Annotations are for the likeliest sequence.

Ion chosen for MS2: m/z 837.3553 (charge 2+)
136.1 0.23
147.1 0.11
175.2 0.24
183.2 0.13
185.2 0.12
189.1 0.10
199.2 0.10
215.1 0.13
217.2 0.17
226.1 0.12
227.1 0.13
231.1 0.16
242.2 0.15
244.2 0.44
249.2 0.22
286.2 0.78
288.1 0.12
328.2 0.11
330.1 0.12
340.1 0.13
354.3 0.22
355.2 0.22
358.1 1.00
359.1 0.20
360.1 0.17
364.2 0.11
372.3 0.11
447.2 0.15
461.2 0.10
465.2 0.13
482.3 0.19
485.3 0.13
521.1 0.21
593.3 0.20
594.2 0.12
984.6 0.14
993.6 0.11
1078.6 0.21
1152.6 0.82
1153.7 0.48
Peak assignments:
147.1  y1
244.2  y2
372.3  y3
485.3  y4
1078.6  y9
217.2  b2
364.2  b3
465.2  b4
226.1  y2-H2O
227.1  y2-NH3
354.3  y3-H2O
199.2  b2-H2O
447.2  b4-H2O
189.1  a2
ID: SEM[+15.9949]TMEDFSDIQPK (0.90); else SEMTM[+15.9949]EDFSDIQPK (0.05)
Positional isomers that this scan does not fully resolve.
Monoisotopic mass: 1672.6960 Da | Mass error: +0.0 ppm | Matched intensity: 25% | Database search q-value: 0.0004 | Protein: ATP synthase subunit d, mitochondrial (LOC410557, A0A7M7GTN2) | Location: 127-140 | Neutral mass: 1672.696 Da | Specificity: one end was not made by the enzyme

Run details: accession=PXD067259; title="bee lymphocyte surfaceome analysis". Species of origin: Apis mellifera. Recorded for this sample: material: hemocytes; extract: cell-surface tryptic shaving peptides. The enzyme used for digestion was trypsin. MS/MS on Orbitrap Exploris 240, fragmentation by HCD. Expect fragment mass errors of up to 0.5 m/z.